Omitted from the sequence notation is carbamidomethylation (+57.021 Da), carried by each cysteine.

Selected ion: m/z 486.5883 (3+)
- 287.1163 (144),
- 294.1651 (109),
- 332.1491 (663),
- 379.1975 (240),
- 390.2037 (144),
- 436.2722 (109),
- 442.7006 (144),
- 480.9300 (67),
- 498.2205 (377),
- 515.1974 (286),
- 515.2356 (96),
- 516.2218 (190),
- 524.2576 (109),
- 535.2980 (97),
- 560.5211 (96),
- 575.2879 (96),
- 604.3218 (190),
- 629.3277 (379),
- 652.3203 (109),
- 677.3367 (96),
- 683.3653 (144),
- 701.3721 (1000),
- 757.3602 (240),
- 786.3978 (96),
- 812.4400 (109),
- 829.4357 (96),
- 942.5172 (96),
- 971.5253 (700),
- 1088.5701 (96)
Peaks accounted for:
y7 701.37
y8 +Q 829.44
y9 +L 942.52
b5 516.22
b7 +LQ 757.36
y7-H2O 683.37
Proposed sequence: TELGDLQGLESAPK - 0.60
Measured neutral mass: 1456.743 Da

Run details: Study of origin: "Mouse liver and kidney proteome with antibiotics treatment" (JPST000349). The biological material was derived from Mus musculus. Protein digestion was performed with trypsin. Acquisition instrument: TripleTOF 5600.